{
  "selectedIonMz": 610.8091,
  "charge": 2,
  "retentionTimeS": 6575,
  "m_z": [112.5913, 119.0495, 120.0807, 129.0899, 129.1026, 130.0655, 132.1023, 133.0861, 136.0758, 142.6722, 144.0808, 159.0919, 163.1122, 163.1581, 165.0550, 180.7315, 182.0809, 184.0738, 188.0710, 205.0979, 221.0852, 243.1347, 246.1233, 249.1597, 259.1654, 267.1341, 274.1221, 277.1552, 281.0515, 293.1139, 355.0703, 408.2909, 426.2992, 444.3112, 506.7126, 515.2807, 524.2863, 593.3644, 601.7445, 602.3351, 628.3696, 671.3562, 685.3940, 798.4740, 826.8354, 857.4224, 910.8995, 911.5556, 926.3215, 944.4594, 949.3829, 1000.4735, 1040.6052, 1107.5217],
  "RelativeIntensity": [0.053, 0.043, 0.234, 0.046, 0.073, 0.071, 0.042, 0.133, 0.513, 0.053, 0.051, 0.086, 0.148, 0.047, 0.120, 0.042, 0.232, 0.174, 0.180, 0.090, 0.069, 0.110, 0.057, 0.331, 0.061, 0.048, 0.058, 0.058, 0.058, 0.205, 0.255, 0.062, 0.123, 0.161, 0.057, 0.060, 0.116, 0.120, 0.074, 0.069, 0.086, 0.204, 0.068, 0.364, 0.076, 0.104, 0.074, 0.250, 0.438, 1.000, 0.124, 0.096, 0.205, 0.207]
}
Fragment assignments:
267.1341 → y2 +TF
524.2863 → y4 +TR
671.3562 → y5 +F
857.4224 → y6 +W
944.4594 → y7 +S
1107.5217 → y8 +Y
277.1552 → b2 +IY
249.1597 → a2
120.0807 → imm. F
136.0758 → imm. Y
159.0919 → imm. W
Suggested sequence: IYSWFTRTF [0.99]
Calculated monoisotopic mass: 1219.6026 Da; Bond coverage: 6 of 8; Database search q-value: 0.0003; Protein: Forkhead box protein P2 (FOXP2, O15409); Organism: Homo sapiens

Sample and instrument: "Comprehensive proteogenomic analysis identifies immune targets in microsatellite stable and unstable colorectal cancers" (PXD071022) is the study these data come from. The specimen is from Homo sapiens. Recorded for this sample: material: primary tumor tissue (colon); clinical group: colorectal adenocarcinoma; extract: HLA class I peptides (W6/32 immunoprecipitation). Protease treatment was omitted before the peptides were measured. MS/MS acquired on Orbitrap Ascend.